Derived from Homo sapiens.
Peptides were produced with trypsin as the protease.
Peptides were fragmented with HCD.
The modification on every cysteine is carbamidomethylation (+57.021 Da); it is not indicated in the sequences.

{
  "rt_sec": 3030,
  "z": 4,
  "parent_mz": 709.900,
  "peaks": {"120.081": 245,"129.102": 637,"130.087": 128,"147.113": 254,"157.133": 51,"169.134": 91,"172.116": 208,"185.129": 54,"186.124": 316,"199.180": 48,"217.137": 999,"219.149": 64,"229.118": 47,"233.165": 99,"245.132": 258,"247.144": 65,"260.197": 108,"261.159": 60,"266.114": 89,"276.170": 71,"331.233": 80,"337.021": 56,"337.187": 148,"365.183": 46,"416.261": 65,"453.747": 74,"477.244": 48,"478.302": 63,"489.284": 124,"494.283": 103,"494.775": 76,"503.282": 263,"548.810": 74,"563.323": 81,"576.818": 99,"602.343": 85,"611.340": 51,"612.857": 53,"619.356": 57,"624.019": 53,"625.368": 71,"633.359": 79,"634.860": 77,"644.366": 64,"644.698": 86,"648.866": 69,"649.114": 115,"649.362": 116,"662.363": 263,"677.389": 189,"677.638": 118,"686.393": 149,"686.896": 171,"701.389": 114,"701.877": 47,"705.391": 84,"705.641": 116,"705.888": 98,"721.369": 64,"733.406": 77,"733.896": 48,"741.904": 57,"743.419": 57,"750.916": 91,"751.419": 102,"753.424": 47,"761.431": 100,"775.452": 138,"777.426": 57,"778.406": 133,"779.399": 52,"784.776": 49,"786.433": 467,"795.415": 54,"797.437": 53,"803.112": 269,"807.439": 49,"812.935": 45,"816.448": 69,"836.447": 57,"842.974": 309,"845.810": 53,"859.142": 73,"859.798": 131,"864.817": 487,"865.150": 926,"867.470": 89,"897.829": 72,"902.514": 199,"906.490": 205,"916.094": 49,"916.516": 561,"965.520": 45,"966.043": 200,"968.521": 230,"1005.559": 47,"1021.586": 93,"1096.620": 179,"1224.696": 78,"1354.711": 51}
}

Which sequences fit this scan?
1. MLGKGSFGKVFLAEFKKTNQFFAIK | 90%

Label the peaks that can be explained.
- 217.137: a2+
- 865.150: y23+++ M+1
- 129.102: y1-H2O+
- 916.516: y15++
- 864.817: y23+++
- 786.433: y13++
- 186.124: int. GK
- 842.974: y14++
- 803.112: y21+++
- 503.282: b10++
- 245.132: b2+
- 147.113: y1+
- 120.081: imm(F)
- 968.521: y8+
- 906.490: b9+
- 966.043: y16++
- 902.514: y24+++
- 677.389: y11-H2O++
- 1096.620: y9+
- 686.896: y11++ M+1
- 686.393: y11++
- 778.406: b8+
- 859.798: b23+++
- 130.087: y1-NH3+
- 649.362: y23++++ M+2
- 705.641: precursor-NH3++++
- 649.114: y23++++ M+1
- 260.197: y2+
- 494.283: b10-H2O++
- 751.419: y12++ M+1
- 233.165: int. FL-CO
- 576.818: b11++
- 705.888: precursor-NH3++++ M+1
- 1021.586: y17-NH3++
- 750.916: y12++
- 867.470: y7+
- 644.698: y16+++ M+1
- 705.391: precursor-H2O++++
- 331.233: y3+
- 633.359: b12++
- 1224.696: y10+
- 733.406: b14++
- 494.775: b10-NH3++
- 453.747: b9++
- 548.810: y9++
- 276.170: int. FK
- 625.368: y5+
- 648.866: y23++++
- 247.144: int. VF
- 721.369: b7+
- 219.149: int. VF-CO
- 644.366: y16+++
- 478.302: y4+
- 261.159: int. FL
- 777.426: y13-H2O++
- 741.904: y12-H2O++
- 185.129: int. LA
- 612.857: y10++
- 845.810: y22+++
- 157.133: int. LA-CO
- 611.340: y15+++
- 1005.559: b10+
- 753.424: y6+